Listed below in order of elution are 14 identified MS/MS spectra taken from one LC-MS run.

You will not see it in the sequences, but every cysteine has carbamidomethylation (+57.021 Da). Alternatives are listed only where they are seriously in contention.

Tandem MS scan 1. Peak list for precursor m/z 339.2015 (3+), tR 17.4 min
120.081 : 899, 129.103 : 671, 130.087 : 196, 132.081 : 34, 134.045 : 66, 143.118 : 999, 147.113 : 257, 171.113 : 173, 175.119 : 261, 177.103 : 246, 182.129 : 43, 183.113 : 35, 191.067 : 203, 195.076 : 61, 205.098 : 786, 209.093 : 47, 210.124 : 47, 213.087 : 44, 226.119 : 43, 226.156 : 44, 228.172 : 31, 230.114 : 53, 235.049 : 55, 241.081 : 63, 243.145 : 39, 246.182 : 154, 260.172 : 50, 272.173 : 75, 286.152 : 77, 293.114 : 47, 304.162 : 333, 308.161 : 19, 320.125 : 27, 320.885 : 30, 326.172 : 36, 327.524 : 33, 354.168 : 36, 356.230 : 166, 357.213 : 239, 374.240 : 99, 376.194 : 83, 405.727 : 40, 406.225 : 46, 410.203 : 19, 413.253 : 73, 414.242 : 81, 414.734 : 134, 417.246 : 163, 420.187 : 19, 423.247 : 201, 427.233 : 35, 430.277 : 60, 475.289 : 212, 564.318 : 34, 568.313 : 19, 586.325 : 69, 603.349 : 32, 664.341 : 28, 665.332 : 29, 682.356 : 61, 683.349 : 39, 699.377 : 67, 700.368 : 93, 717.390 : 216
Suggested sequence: GLKNQTQVK (0.99)
Share of listed intensity explained: 48%
Protein match: Amyloid-beta A4 precursor protein-binding family A member 2 (APBA2, Q99767)
Peak annotations:
- 143.118: a_2
- 129.103: y_1-H2O
- 147.113: y_1
- 357.213: y_3-NH3
- 717.390: y_6
- 475.289: y_4
- 423.247: y_7^2+
- 130.087: y_1-NH3
- 171.113: b_2
- 356.230: y_3-H2O
- 246.182: y_2
- 414.734: y_7-NH3^2+
- 374.240: y_3
- 700.368: y_6-NH3
- 414.242: y_7-H2O^2+
- 413.253: b_4
- 586.325: y_5-NH3
- 699.377: y_6-H2O
- 603.349: y_5
- 228.172: y_2-H2O

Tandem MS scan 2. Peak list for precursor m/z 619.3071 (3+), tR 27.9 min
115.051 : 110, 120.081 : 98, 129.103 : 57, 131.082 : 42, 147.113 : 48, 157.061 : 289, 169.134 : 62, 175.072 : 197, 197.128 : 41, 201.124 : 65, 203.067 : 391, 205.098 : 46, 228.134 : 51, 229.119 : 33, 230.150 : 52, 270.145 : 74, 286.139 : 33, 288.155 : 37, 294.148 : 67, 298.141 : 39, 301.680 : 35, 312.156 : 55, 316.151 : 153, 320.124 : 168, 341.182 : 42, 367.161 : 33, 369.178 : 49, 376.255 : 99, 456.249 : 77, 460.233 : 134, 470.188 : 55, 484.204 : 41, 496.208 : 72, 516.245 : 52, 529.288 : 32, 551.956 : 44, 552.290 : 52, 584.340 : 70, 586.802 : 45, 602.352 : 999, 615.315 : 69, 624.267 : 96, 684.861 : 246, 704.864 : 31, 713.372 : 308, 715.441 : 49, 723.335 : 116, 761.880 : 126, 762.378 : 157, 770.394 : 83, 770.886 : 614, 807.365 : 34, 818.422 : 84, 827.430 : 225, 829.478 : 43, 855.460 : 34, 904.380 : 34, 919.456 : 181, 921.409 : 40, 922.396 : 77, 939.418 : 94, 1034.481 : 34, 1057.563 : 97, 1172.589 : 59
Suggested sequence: SDLN(deam)GPVDNNNIPETKK (0.99)
Share of listed intensity explained: 69%
Protein match: Amyloid-beta A4 precursor protein-binding family A member 2 (APBA2, Q99767)
Peak annotations:
- 602.352: y_5
- 770.886: y_14^2+
- 203.067: b_2
- 713.372: y_13^2+
- 684.861: y_12^2+
- 827.430: y_15^2+
- 175.072: a_2
- 762.378: y_14-NH3^2+
- 316.151: b_3
- 761.880: y_14-H2O^2+
- 376.255: y_3
- 1057.563: y_9
- 818.422: y_15-H2O^2+
- 456.249: int. PETK
- 584.340: y_5-H2O
- 201.124: int. DL-CO
- 169.134: int. PV-CO
- 1172.589: y_10
- 129.103: y_1-H2O
- 470.188: b_5-H2O
- 312.156: int. PVD
- 552.290: y_15^3+ 13C
- 230.150: int. TK
- 228.134: int. NI
- 715.441: y_6
- 369.178: int. N(deam)GPV
- 147.113: y_1
- 586.802: y_10^2+
- 551.956: y_15^3+
- 829.478: y_7
- 197.128: int. PV
- 298.141: b_3-H2O
- 288.155: a_3
- 301.680: y_5^2+
- 286.139: int. LN(deam)G
- 229.119: int. DL
- 529.288: y_9^2+
- 704.864: y_13-NH3^2+

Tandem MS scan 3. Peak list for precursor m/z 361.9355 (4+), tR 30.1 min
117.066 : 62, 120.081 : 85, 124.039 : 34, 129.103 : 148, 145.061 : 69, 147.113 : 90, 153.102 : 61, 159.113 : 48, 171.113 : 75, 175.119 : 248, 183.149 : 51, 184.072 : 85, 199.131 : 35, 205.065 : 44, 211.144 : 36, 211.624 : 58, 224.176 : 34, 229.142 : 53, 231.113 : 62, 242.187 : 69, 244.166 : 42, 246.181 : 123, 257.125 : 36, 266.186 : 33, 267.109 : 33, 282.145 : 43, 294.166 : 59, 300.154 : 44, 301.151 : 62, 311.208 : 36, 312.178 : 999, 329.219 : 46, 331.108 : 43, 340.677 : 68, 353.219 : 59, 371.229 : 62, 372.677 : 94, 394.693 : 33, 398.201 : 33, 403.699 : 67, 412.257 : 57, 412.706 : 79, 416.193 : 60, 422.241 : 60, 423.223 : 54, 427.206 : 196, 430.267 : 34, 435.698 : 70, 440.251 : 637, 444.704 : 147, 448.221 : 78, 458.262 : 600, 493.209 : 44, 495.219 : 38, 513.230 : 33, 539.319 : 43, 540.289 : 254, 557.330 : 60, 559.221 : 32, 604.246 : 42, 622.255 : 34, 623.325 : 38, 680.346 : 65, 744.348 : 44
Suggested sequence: KLESVGSGM(ox)LDHR (0.99)
Share of listed intensity explained: 68%
Protein match: Amyloid-beta A4 precursor protein-binding family A member 2 (APBA2, Q99767)
Peak annotations:
- 312.178: y_2
- 440.251: b_4-H2O
- 458.262: b_4
- 540.289: y_4
- 175.119: y_1
- 427.206: y_3
- 444.704: y_8^2+
- 372.677: y_6^2+
- 412.706: y_8-CH4SO^2+
- 435.698: y_8-H2O^2+
- 242.187: b_2
- 145.061: int. GS
- 340.677: y_6-CH4SO^2+
- 680.346: y_6-CH4SO
- 117.066: int. GS-CO
- 301.151: int. VGSG
- 371.229: b_3
- 557.330: b_5
- 416.193: y_7^2+
- 294.166: y_2-H2O
- 353.219: b_3-H2O
- 744.348: y_6
- 205.065: int. GM(ox)
- 539.319: b_5-H2O
- 623.325: y_5-CH4SO
- 430.267: a_4
- 224.176: b_2-H2O

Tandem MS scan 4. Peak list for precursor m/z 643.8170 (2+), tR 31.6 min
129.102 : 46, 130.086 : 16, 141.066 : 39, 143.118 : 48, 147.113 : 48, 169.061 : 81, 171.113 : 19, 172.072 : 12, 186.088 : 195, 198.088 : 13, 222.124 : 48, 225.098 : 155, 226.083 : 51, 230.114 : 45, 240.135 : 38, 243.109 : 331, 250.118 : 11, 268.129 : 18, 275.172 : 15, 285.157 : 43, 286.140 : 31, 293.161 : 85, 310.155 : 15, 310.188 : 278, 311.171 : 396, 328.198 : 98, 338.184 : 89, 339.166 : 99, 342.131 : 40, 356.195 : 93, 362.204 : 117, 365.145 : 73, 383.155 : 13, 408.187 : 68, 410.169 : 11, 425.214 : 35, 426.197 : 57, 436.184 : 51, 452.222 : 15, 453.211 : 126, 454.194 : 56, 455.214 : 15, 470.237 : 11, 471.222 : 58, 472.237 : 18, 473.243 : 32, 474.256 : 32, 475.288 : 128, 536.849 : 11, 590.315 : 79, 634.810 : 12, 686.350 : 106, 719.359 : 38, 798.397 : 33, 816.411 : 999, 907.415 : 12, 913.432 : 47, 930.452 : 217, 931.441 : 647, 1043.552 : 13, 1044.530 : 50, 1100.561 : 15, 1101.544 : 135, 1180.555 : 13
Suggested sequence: ANGIN(deam)PEDLSQK (0.99)
Share of listed intensity explained: 70%
Peak annotations:
- 816.411: y_7
- 931.441: y_8
- 243.109: b_3
- 186.088: b_2
- 225.098: b_3-H2O
- 1101.544: y_10
- 475.288: y_4
- 453.211: b_5-H2O
- 362.204: y_3
- 339.166: b_4-NH3
- 328.198: a_4
- 356.195: b_4
- 338.184: b_4-H2O
- 169.061: b_2-NH3
- 590.315: y_5
- 471.222: b_5
- 454.194: b_5-NH3
- 226.083: b_3-NH3
- 1044.530: y_9
- 147.113: y_1
- 143.118: int. GI-CO
- 913.432: y_8-H2O
- 129.102: y_1-H2O
- 285.157: int. NGI
- 342.131: int. N(deam)PE
- 719.359: y_6
- 798.397: y_7-H2O
- 286.140: int. GIN(deam)
- 171.113: int. GI
- 130.086: y_1-NH3
- 455.214: int. IN(deam)PE
- 275.172: y_2
- 172.072: int. NG
- 634.810: precursor-H2O^2+
- 907.415: b_9-H2O

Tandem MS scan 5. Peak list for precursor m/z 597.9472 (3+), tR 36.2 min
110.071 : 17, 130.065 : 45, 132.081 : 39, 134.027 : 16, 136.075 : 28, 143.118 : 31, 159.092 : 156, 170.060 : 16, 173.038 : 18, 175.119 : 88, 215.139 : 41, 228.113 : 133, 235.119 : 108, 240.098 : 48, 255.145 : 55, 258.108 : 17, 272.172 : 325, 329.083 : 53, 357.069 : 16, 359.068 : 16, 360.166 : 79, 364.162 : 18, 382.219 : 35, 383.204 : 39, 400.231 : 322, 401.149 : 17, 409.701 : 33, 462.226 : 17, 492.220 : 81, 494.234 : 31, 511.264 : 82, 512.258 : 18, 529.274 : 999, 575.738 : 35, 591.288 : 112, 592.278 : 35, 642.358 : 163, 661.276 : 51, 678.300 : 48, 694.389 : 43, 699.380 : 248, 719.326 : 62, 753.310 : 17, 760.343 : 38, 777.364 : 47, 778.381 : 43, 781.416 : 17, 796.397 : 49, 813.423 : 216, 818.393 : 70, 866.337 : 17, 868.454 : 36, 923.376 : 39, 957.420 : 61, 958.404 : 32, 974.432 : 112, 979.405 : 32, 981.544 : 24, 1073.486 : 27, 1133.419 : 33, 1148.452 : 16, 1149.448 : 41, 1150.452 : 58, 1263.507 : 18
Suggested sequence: (ac)-WPHEQVCNGLEQPR (0.99)
Share of listed intensity explained: 67%
Protein match: Amyloid-beta A4 precursor protein-binding family A member 2 (APBA2, Q99767)
Peak annotations:
- 529.274: y_4
- 272.172: y_2
- 400.231: y_3
- 699.380: y_6
- 813.423: y_7
- 642.358: y_5
- 159.092: Imm-W
- 591.288: int. PHEQV
- 235.119: int. PH
- 175.119: y_1
- 511.264: y_4-H2O
- 492.220: int. PHEQ
- 255.145: y_2-NH3
- 796.397: y_7-NH3
- 240.098: int. EQ-H2O
- 383.204: y_3-NH3
- 382.219: y_3-H2O
- 575.738: b_9^2+
- 979.405: b_7
- 494.234: int. HEQV
- 364.162: int. PHE
- 110.071: Imm-H
- 258.108: int. EQ

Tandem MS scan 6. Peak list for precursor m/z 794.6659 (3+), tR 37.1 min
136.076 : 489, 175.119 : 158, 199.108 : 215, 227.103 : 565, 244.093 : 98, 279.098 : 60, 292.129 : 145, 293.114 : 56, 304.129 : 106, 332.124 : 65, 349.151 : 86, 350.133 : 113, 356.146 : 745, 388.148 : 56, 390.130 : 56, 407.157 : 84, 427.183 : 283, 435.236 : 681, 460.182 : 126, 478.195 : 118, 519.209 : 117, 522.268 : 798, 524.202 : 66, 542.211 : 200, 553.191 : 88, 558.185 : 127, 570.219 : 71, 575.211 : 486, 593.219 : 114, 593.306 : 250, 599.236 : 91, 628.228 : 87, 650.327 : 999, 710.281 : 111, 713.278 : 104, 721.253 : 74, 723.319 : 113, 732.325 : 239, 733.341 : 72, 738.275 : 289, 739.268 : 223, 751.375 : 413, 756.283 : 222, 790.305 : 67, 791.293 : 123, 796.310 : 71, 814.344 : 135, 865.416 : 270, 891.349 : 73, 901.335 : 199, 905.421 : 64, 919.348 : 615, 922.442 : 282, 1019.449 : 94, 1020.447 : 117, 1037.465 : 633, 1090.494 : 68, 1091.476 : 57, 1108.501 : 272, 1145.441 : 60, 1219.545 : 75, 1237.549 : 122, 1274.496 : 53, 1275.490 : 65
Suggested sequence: EGYQDYYPEEAN(deam)GNTGASPYR (0.99)
Share of listed intensity explained: 88%
Protein match: Amyloid-beta A4 precursor protein-binding family A member 2 (APBA2, Q99767)
Peak annotations:
- 650.327: y_6
- 522.268: y_4
- 356.146: int. PEE
- 435.236: y_3
- 1037.465: y_10
- 919.348: b_7
- 227.103: int. PE
- 136.076: Imm-Y
- 575.211: b_5-H2O
- 751.375: y_7
- 738.275: b_6-H2O
- 427.183: int. PEEA
- 922.442: y_9
- 1108.501: y_11
- 865.416: y_8
- 593.306: y_5
- 732.325: y_14^2+
- 756.283: b_6
- 199.108: int. PE-CO
- 542.211: int. PEEAN(deam)
- 901.335: b_7-H2O
- 175.119: y_1
- 292.129: int. YQ
- 460.182: b_4-H2O
- 1237.549: y_12
- 478.195: b_4
- 1020.447: y_10-NH3
- 519.209: int. YPEE
- 593.219: b_5
- 723.319: y_14-H2O^2+
- 350.133: b_3
- 244.093: int. QD
- 1019.449: y_10-H2O
- 599.236: int. PEEAN(deam)G
- 349.151: int. GYQ
- 407.157: int. YQD
- 1219.545: y_12-H2O
- 891.349: a_7
- 570.219: int. YQDY
- 1090.494: y_11-H2O
- 332.124: b_3-H2O
- 1275.490: b_10 13C
- 905.421: y_9-NH3
- 1145.441: b_9
- 279.098: int. DY
- 1091.476: y_11-NH3
- 388.148: int. N(deam)GNT
- 1274.496: b_10

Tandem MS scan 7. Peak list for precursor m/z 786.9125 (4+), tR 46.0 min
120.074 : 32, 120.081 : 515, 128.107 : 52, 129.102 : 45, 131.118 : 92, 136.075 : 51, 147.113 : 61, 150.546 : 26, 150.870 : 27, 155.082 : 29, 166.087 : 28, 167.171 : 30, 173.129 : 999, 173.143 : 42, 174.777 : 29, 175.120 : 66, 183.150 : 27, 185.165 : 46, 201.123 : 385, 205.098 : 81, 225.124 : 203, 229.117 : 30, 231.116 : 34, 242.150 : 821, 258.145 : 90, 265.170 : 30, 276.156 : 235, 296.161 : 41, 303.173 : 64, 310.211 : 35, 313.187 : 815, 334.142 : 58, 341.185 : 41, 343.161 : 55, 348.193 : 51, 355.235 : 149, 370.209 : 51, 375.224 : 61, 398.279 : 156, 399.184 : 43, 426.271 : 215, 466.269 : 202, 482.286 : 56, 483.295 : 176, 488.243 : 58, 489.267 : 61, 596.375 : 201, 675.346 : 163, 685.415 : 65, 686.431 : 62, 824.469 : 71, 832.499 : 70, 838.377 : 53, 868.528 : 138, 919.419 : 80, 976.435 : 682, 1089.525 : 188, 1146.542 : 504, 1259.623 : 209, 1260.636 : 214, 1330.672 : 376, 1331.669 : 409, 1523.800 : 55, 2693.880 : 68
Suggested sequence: RFKRSAQFFNYKIQALGLGEDWNVEK (0.90)
Share of listed intensity explained: 60%
Protein match: Procollagen-lysine,2-oxoglutarate 5-dioxygenase 1 (PLOD1, Q02809)
Peak annotations:
- 242.150: int. ALG
- 313.187: int. IQA
- 976.435: y_8
- 120.081: Imm-F
- 1146.542: y_10
- 1331.669: y_12 13C
- 1330.672: y_12
- 276.156: y_2
- 426.271: int. IQAL
- 1260.636: y_11 13C
- 1259.623: y_11
- 1089.525: y_9
- 675.346: y_5
- 355.235: int. ALGL
- 258.145: y_2-H2O
- 919.419: y_7
- 489.267: y_4
- 147.113: y_1
- 375.224: y_3
- 343.161: int. NVE
- 136.075: Imm-Y
- 370.209: int. QALG
- 129.102: y_1-H2O

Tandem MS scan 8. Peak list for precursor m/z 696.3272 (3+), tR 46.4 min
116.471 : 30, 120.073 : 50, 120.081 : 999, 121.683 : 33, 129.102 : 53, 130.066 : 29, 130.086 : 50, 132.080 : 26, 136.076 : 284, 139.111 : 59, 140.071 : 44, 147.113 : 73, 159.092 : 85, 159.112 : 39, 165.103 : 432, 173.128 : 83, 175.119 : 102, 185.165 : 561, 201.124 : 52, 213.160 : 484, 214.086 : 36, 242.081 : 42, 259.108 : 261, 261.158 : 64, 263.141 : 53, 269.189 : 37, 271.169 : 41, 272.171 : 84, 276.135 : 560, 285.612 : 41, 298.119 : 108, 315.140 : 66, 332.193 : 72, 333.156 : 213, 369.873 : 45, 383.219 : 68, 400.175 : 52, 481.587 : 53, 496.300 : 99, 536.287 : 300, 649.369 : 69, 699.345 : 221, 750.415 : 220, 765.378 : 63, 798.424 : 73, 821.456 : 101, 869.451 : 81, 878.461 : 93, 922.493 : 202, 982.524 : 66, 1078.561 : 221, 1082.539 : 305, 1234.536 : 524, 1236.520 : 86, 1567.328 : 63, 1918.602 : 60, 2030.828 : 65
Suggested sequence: FQGMSDFQYLAVHTEAGGK selected as M+1 (0.85); FQGMSDFQ(deam)YLAVHTEAGGK (0.05)
The extra dalton could be deamidation or an isotope peak.
Share of listed intensity explained: 37%
Protein match: General transcription factor 3C polypeptide 5 (GTF3C5, Q9Y5Q8)
Peak annotations, assuming the first:
- 120.081: Imm-F
- 276.135: b_2
- 136.076: Imm-Y
- 259.108: b_2-NH3
- 699.345: y_7
- 333.156: b_3
- 869.451: y_9
- 798.424: y_8
- 147.113: y_1
- 332.193: y_4
- 982.524: y_10
- 261.158: y_3
- 129.102: y_1-H2O
- 130.086: y_1-NH3

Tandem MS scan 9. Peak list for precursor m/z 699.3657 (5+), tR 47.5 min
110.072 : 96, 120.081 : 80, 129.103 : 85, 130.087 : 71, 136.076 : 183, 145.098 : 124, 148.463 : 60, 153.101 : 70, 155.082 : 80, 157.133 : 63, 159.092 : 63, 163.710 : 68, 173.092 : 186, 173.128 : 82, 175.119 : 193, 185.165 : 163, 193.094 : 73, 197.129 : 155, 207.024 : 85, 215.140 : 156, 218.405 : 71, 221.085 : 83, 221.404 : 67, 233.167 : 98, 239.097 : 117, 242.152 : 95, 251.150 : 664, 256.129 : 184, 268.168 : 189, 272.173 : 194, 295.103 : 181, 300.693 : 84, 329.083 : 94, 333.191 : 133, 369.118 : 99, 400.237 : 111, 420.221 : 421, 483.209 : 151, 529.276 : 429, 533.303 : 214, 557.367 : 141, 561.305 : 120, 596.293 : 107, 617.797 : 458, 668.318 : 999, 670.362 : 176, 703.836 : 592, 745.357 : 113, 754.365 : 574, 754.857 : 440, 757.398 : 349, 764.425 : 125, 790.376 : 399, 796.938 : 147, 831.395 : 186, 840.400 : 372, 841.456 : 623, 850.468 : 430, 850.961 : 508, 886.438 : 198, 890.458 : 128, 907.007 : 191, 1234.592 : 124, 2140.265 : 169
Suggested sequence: LHGLQAILVHEASGTTAITATATGYQESHLSSAR selected as M+1 (0.90)
Share of listed intensity explained: 61%
Protein match: Nuclear pore membrane glycoprotein 210 (NUP210, Q8TEM1)
Peak annotations:
- 668.318: y_12^2+
- 251.150: b_2
- 841.456: b_17-H2O^2+
- 703.836: y_13^2+
- 754.365: y_14^2+
- 617.797: y_11^2+
- 850.468: b_17^2+
- 420.221: y_4
- 840.400: y_16^2+
- 757.398: y_7
- 533.303: y_5
- 886.438: y_8
- 175.119: y_1
- 907.007: b_18^2+
- 831.395: y_16-H2O^2+
- 173.092: int. TA
- 136.076: Imm-Y
- 670.362: y_6
- 215.140: int. IT
- 197.129: int. IT-H2O
- 333.191: y_3
- 764.425: b_15^2+
- 145.098: int. TA-CO
- 1234.592: y_11
- 745.357: y_14-H2O^2+
- 110.072: Imm-H
- 242.152: int. LQ
- 155.082: int. TA-H2O

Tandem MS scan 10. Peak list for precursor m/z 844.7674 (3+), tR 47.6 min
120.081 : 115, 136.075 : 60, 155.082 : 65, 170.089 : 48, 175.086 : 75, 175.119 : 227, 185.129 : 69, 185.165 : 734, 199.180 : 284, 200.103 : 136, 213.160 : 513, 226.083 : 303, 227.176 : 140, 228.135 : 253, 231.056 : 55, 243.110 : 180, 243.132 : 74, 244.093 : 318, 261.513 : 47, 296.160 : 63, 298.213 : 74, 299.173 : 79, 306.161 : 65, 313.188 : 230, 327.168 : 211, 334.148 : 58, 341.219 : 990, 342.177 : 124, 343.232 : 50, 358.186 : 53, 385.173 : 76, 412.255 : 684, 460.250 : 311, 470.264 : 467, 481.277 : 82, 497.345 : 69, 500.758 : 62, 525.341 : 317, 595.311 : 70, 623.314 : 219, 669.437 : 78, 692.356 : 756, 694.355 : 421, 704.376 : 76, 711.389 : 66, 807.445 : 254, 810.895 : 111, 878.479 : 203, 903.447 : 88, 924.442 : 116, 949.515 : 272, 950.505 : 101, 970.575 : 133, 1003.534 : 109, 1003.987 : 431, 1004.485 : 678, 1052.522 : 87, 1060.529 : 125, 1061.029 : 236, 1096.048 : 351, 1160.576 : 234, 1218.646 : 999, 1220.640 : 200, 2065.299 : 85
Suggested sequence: IVQALSNSVGEIHMKTMPAAMFR selected as M+1 (0.90)
Share of listed intensity explained: 47%
Protein match: Amyloid-beta A4 precursor protein-binding family A member 2 (APBA2, Q99767)
Peak annotations:
- 341.219: b_3
- 692.356: y_6
- 185.165: a_2
- 412.255: b_4
- 1004.485: y_18^2+ 13C
- 213.160: b_2
- 1003.987: y_18^2+
- 1096.048: y_20^2+
- 525.341: b_5
- 1061.029: y_19^2+ 13C
- 313.188: int. QAL
- 175.119: y_1
- 1060.529: y_19^2+
- 924.442: y_8
- 120.081: Imm-F
- 903.447: y_16^2+
- 299.173: int. VQA
- 497.345: a_5

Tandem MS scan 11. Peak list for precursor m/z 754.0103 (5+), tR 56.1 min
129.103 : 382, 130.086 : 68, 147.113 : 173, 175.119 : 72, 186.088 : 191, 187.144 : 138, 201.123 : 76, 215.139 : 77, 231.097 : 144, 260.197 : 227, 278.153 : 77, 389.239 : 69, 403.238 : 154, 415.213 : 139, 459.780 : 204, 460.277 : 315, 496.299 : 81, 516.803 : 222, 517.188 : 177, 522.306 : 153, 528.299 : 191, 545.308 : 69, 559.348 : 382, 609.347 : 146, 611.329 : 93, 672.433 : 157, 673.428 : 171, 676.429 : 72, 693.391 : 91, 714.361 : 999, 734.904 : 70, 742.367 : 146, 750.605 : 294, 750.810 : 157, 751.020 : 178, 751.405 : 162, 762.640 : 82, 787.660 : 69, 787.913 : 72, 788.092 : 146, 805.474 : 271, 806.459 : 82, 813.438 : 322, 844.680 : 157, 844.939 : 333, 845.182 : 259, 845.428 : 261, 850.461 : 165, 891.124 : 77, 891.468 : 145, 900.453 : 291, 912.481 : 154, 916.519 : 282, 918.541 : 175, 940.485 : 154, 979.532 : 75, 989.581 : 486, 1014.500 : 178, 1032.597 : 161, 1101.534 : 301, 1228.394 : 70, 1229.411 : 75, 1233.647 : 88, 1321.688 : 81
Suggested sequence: VGHRIIEINGQSVVATAHEKIVQALSNSVGEIHMK selected as M+1 (0.85); VGHRIIEINGQSVVATAHEKIVQ(deam)ALSNSVGEIHMK (0.05)
The extra dalton could be deamidation or an isotope peak.
Share of listed intensity explained: 47%
Protein match: Amyloid-beta A4 precursor protein-binding family A member 2 (APBA2, Q99767)
Peak annotations, assuming the first:
- 714.361: y_6
- 129.103: a_2
- 813.438: y_7
- 460.277: b_8^2+ 13C
- 1101.534: y_10
- 900.453: y_8
- 805.474: b_7
- 516.803: b_9^2+
- 459.780: b_8^2+
- 186.088: int. GQ
- 528.299: y_4
- 1014.500: y_9
- 918.541: b_8
- 147.113: y_1
- 1032.597: b_9
- 403.238: b_7^2+
- 788.092: y_22^3+
- 609.347: b_11^2+
- 415.213: y_3
- 693.391: b_13-H2O^2+
- 278.153: y_2
- 201.123: int. LS
- 676.429: b_6
- 545.308: b_10^2+
- 130.086: y_1-NH3

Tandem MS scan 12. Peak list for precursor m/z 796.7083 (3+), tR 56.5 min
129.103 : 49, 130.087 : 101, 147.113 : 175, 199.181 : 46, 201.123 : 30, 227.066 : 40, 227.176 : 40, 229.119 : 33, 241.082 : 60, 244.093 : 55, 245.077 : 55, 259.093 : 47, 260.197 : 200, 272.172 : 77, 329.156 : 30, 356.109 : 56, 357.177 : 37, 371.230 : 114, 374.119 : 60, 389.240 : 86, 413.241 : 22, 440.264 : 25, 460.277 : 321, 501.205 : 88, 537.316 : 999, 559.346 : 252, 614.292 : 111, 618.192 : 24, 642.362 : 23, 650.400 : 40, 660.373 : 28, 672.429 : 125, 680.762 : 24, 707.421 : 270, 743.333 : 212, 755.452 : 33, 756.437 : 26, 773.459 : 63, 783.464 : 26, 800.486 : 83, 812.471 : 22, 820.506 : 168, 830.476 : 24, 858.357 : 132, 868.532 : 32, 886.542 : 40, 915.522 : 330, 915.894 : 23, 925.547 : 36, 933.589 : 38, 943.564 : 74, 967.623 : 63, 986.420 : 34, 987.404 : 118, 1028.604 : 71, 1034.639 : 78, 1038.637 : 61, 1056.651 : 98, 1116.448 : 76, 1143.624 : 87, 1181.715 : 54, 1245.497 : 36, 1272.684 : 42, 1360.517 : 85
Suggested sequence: RGDGDLEDQ(deam)EEDIDQIVAEIK (0.99)
Share of listed intensity explained: 58%
Protein match: Amyloid-beta A4 precursor protein-binding family A member 2 (APBA2, Q99767)
Peak annotations:
- 915.522: y_8
- 460.277: y_4
- 559.346: y_5
- 743.333: b_7
- 260.197: y_2
- 147.113: y_1
- 858.357: b_8
- 672.429: y_6
- 987.404: b_9
- 371.230: y_3-H2O
- 614.292: b_6
- 130.087: y_1-NH3
- 501.205: b_5
- 1143.624: y_10
- 389.240: y_3
- 1360.517: b_12
- 800.486: y_7
- 1116.448: b_10
- 1028.604: y_9
- 374.119: int. EDQ(deam)
- 241.082: int. Q(deam)E-H2O
- 356.109: int. EDQ(deam)-H2O
- 244.093: int. DQ
- 245.077: int. ED
- 129.103: y_1-H2O
- 259.093: int. Q(deam)E
- 1272.684: y_11
- 227.066: int. ED-H2O
- 357.177: int. IDQ
- 1245.497: b_11
- 229.119: int. DL
- 329.156: b_3
- 201.123: int. DL-CO
- 783.464: y_7-NH3
- 680.762: b_12^2+
- 413.241: int. IVAE

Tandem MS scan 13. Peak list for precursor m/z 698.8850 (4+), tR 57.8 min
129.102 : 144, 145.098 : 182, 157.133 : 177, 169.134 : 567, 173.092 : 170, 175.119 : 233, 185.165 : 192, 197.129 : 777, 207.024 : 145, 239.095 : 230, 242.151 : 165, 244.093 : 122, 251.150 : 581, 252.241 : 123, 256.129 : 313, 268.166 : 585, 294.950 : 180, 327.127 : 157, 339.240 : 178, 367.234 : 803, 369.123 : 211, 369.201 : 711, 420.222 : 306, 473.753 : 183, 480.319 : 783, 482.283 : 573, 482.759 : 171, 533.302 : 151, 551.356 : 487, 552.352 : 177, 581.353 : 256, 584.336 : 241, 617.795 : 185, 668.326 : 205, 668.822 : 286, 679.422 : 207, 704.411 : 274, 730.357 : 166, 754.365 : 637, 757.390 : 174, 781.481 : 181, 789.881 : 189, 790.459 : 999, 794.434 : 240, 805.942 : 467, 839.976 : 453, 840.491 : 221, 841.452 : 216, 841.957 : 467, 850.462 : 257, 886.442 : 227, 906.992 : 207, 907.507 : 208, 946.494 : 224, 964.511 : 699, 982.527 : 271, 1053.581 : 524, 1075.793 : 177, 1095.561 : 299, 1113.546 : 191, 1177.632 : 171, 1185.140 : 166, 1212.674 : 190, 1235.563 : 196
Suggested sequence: PVAVLAQDTSMVTALQLGQSSLVLGHR selected as M+1 (0.90)
Share of listed intensity explained: 55%
Protein match: Nuclear pore membrane glycoprotein 210 (NUP210, Q8TEM1)
Peak annotations:
- 790.459: y_15^2+
- 367.234: b_4
- 480.319: b_5
- 197.129: b_2
- 369.201: y_3
- 964.511: b_10-H2O
- 268.166: b_3
- 482.283: y_4
- 169.134: a_2
- 1053.581: y_10
- 551.356: b_6
- 839.976: y_16^2+
- 1095.561: b_11-H2O
- 704.411: y_13^2+
- 982.527: b_10
- 581.353: y_5
- 794.434: b_8
- 175.119: y_1
- 679.422: b_7
- 1113.546: b_11
- 145.098: int. TA-CO
- 781.481: y_7
- 339.240: a_4
- 173.092: int. TA
- 242.151: int. LQ
- 244.093: int. QD

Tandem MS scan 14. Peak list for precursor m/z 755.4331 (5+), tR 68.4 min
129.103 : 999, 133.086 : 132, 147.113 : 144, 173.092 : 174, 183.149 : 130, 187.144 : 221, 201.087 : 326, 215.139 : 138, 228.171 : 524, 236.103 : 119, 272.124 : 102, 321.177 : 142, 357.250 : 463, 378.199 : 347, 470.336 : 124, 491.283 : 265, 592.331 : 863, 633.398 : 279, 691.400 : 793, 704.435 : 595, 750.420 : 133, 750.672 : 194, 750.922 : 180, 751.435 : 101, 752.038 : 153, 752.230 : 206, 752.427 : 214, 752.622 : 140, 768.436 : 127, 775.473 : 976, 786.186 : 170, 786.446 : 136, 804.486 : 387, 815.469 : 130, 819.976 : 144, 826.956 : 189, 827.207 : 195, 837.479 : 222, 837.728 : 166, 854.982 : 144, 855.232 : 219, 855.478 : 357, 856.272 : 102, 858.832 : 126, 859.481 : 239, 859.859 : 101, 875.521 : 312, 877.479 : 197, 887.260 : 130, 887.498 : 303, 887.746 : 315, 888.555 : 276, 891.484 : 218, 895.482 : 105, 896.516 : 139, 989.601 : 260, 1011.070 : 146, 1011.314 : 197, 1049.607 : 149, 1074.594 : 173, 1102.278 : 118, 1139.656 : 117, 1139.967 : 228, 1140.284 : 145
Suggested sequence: VKAEAQGSTTLLVSYRHGHVHLSAKITIAAYLPLK (0.90)
Share of listed intensity explained: 33%
Protein match: Nuclear pore membrane glycoprotein 210 (NUP210, Q8TEM1)
Peak annotations:
- 129.103: y_1-H2O
- 775.473: y_7
- 704.435: y_6
- 228.171: b_2
- 357.250: y_3
- 633.398: y_5
- 888.555: y_8
- 989.601: y_9
- 1049.607: y_29^3+
- 147.113: y_1
- 896.516: y_24^3+
- 858.832: y_23^3+
- 470.336: y_4
- 272.124: int. AEA

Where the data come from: The sample was sourced from Homo sapiens. Peptides were produced with trypsin as the protease. Fragment ions were generated by HCD.